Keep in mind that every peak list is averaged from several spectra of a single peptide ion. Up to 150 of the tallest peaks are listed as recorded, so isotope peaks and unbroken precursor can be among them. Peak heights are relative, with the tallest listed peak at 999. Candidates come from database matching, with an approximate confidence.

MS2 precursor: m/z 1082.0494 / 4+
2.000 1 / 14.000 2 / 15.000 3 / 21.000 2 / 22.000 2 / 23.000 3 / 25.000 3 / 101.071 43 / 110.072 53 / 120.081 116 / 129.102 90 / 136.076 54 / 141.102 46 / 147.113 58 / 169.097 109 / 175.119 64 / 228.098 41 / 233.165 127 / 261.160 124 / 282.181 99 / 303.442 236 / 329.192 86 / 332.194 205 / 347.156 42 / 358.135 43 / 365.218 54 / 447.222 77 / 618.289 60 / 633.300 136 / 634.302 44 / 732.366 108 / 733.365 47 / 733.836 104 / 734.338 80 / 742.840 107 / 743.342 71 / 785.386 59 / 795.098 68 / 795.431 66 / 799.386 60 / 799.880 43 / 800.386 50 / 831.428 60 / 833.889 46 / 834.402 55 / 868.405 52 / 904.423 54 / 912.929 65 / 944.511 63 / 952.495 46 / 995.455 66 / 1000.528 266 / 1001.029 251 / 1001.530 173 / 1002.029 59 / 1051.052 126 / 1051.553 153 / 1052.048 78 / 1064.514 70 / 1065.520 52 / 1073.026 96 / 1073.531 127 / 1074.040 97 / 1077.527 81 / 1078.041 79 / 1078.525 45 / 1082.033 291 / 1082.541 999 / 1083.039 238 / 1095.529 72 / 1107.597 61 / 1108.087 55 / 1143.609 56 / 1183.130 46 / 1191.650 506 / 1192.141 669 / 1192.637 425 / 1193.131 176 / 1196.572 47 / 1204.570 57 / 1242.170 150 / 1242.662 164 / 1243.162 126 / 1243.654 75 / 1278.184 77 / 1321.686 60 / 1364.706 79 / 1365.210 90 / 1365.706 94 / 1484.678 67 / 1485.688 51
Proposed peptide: IFAGNDPAHTATGSSGISSATPALTPLMLDEATGKLVVWDGQK
Confidence in the match: 0.90
Alternative assignments: none close
Modified residues: none
Cleavages seen: 18 of 42
Residues the ladder does not order: I1-F2, G4-D6, P7-A11, G13-G16, S18-A20, P22-A23, P26-K35, D40-Q42
Matched peaks: imm(Q) = 101.071; imm(H) = 110.072; imm(F) = 120.081; y1-18 = 129.102; internal PA-28 = 141.102; y1 = 147.113; internal PA = 169.097; a2 = 233.165; b2 = 261.160; internal PAL = 282.181; b3 = 332.194; internal SSAT = 347.156; internal AGND = 358.135; y4 = 447.222; b6 = 618.289; y5 = 633.300; y5 iso1 = 634.302; y6 = 732.366; y6 iso1 = 733.365; b16-18^2+ = 733.836; b16-18^2+ iso1 = 734.338; b16^2+ = 742.840; b16^2+ iso1 = 743.342; b17^2+ = 799.386; b17^2+ iso1 = 799.880; b17^2+ iso2 = 800.386; y7 = 831.428; b18-18^2+ = 833.889; b18-17^2+ = 834.402; b20-18^2+ = 912.929; y8 = 944.511; y18^2+ = 1000.528; y18^2+ iso1 = 1001.029; y18^2+ iso2 = 1001.530; y18^2+ iso3 = 1002.029; y19^2+ = 1051.052; y19^2+ iso1 = 1051.553; y19^2+ iso2 = 1052.048; b11 = 1095.529; y20^2+ = 1107.597; y20^2+ iso1 = 1108.087; y22-17^2+ = 1183.130; y22^2+ = 1191.650; y22^2+ iso1 = 1192.141; y22^2+ iso2 = 1192.637; y22^2+ iso3 = 1193.131; b12 = 1196.572; y23^2+ = 1242.170; y23^2+ iso1 = 1242.662; y23^2+ iso2 = 1243.162; y23^2+ iso3 = 1243.654; y26^2+ = 1364.706; y26^2+ iso1 = 1365.210; y26^2+ iso2 = 1365.706; b16 = 1484.678; b16 iso1 = 1485.688

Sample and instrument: Source organism: Escherichia coli. Fragmentation by HCD.